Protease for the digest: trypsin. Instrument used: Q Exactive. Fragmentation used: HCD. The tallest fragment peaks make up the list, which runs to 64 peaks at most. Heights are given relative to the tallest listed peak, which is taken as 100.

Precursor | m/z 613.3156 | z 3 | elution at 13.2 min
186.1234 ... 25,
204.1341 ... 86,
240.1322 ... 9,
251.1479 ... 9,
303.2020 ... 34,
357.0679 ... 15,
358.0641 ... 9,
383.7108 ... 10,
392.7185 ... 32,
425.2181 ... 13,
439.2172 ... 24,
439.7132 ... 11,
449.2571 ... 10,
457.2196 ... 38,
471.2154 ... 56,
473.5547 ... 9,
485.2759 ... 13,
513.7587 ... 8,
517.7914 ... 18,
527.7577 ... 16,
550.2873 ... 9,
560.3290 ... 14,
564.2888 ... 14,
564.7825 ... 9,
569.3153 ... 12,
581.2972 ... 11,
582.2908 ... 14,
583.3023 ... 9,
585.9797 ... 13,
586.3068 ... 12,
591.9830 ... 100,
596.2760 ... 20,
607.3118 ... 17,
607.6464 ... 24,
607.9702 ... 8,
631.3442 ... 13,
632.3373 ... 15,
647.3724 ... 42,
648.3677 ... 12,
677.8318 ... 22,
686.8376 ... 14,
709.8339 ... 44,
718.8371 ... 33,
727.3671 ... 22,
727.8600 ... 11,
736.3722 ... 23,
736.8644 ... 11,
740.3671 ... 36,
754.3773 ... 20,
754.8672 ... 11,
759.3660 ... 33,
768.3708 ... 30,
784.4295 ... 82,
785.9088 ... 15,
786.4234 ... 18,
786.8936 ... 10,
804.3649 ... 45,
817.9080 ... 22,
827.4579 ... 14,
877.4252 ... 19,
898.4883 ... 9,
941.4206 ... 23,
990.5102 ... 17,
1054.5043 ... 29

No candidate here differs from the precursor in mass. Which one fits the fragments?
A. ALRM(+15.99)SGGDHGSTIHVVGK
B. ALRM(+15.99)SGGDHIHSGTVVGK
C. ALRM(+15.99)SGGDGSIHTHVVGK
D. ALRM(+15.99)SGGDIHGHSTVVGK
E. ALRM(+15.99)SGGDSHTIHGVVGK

Choose B, ALRM(+15.99)SGGDHIHSGTVVGK. Count the b and y ions that match: 11 for A, 15 for B, 8 for C, 12 for D and 8 for E.

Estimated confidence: very strong, 99%
Fragment ions: 186.12 = y2-H2O; 204.13 = y2; 251.15 = internal-HI; 303.20 = y3; 383.71 = y8-H2O²⁺; 392.72 = y8²⁺; 449.26 = y9²⁺; 471.22 = b9²⁺; 517.79 = y10²⁺; 527.76 = b10²⁺; 591.98 = p-CH4SO³⁺; 607.31 = p-H2O³⁺; 607.65 = p-H2O³⁺ M+1; 647.37 = y7; 709.83 = b14-H2O²⁺; 718.84 = b14²⁺; 740.37 = b8-CH4SO; 759.37 = b15-H2O²⁺; 768.37 = b15²⁺; 784.43 = y8; 804.36 = b8; 817.91 = b16²⁺; 877.43 = b9-CH4SO; 941.42 = b9; 990.51 = b10-CH4SO; 1054.50 = b10